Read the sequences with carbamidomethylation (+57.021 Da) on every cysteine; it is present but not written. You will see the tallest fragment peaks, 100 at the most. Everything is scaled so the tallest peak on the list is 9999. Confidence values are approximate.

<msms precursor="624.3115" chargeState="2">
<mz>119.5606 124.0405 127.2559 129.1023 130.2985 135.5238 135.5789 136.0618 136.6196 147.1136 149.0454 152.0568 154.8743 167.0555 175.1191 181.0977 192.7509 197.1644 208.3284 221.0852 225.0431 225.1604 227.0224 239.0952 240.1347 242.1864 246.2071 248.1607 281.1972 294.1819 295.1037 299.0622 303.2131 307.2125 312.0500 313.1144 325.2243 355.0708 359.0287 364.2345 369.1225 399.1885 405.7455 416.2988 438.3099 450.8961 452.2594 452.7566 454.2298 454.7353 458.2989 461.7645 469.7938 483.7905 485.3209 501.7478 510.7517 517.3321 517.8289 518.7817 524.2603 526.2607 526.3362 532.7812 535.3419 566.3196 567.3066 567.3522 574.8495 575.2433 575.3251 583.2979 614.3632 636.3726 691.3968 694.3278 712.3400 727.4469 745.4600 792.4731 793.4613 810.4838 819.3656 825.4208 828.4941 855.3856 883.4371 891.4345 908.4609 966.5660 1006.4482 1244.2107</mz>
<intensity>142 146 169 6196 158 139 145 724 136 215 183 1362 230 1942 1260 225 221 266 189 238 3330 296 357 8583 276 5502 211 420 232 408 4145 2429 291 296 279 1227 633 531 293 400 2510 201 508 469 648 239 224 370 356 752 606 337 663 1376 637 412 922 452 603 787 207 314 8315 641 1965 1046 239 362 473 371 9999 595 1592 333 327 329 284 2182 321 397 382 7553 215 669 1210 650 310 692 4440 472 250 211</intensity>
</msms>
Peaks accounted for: 175.12 -> y1 +R, 303.21 -> y2 +K, 416.30 -> y3 +L, 583.30 -> y4 +S[Phospho], 712.34 -> y5 +E, 825.42 -> y6 +L, 242.19 -> b2 +LK, 485.32 -> y4-H3PO4, 614.36 -> y5-H3PO4, 694.33 -> y5-H2O, 727.45 -> y6-H3PO4, 908.46 -> y7-H3PO4, 454.74 -> y7-H3PO4²⁺, 518.78 -> y8-H3PO4²⁺, 225.16 -> b2-NH3, 325.22 -> b3-H3PO4, 438.31 -> b4-H3PO4, 567.35 -> b5-H3PO4, 575.33 -> prec-H3PO4²⁺
Best hit: LKT[Phospho]LES[Phospho]LKR
Match confidence: high, 99%
Close rivals: none found
Formula: C48H92N14O20P2
Monoisotopic mass: 1246.6088 Da
Mass error: -0.2 ppm
Matched intensity: 30%
Neutral mass: 1246.608 Da
Order taken from the database: L1-K2

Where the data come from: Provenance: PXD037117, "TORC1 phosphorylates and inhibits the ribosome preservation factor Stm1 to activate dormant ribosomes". Organisms in this study: Saccharomyces cerevisiae and Homo sapiens. Recorded for this sample: extract: phosphopeptides (Fe(III)-IMAC enrichment). Note that the instrument was Orbitrap Fusion Lumos.